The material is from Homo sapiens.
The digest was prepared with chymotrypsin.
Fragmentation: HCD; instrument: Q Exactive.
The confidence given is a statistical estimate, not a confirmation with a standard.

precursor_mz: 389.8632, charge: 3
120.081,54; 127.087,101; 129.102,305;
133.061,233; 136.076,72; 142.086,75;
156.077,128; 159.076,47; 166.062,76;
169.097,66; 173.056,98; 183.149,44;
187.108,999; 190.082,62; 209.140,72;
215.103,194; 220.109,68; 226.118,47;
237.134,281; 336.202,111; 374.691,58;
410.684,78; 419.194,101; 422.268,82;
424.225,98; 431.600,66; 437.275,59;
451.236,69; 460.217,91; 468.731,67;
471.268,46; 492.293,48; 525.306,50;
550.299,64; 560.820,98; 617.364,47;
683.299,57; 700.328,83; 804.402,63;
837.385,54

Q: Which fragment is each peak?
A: 133.061: y1 +N, 190.082: y2 +G, 215.103: b2 +DV, 226.118: b4++ +VH, 550.299: b5 +V, 173.056: y2-NH3, 700.328: y7-NH3, 837.385: y8-NH3, 419.194: y8-NH3++, 468.731: y9-NH3++, 187.108: a2, 209.140: internal VH-CO, 237.134: internal VH, 336.202: internal VVH

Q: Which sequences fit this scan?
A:
* DVVHVKDANGN (0.99)

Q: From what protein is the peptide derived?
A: Small ribosomal subunit protein eS4, X isoform (RPS4X, P62701), residues 206 to 216 (shared; other genes: 2).